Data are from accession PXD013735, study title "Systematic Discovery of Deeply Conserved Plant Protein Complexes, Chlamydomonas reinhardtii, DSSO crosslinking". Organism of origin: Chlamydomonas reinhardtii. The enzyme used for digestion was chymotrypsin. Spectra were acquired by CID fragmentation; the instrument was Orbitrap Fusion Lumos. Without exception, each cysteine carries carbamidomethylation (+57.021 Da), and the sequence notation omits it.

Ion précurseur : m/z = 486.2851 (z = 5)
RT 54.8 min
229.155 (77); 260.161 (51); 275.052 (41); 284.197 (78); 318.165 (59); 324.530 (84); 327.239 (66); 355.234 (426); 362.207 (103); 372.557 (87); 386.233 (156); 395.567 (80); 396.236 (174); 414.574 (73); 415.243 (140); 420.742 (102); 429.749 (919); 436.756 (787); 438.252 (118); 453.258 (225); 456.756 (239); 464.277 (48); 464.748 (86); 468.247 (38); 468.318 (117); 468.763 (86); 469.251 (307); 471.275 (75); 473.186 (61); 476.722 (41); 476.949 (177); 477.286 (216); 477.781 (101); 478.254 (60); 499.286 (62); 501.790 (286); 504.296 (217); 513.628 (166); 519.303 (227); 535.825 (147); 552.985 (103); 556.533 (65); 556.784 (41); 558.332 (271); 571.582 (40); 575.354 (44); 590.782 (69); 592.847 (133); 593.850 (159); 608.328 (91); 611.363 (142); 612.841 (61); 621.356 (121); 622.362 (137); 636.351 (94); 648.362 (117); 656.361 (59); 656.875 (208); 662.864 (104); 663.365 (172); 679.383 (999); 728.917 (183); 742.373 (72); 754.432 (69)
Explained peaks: 284.197 [int(VIA)], 324.530 [y9+++], 372.557 [b11+++], 386.233 [y7++], 395.567 [y11+++], 396.236 [b12+++], 414.574 [y12+++], 415.243 [b13+++], 436.756 [y8++], 438.252 [y13+++], 453.258 [b14+++], 477.286 [y9-H2O++], 477.781 [y9-NH3++], 501.790 [b10++], 504.296 [b5-NH3], 519.303 [b16+++], 535.825 [y10++], 552.985 [b17+++], 558.332 [b11++], 592.847 [y11++], 593.850 [b12++], 612.841 [y12-NH3++], 621.356 [y12++], 622.362 [b13++], 648.362 [y13-NH3++], 656.875 [y13++], 679.383 [b14++], 728.917 [b15++], 754.432 [y7-NH3]
Match: IKAAHPGLDVIAGNVVTGAQARRL (good, 90%)
Modifications: none
Precursor mass error: +0.9 ppm
Share of listed intensity explained: 57%
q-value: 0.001
Protein: Inosine-5'-monophosphate dehydrogenase (CHLRE_14g614300v5, A8JAP7)
Position in protein: 285-308
Order taken from the database: I1-V10, G18-L24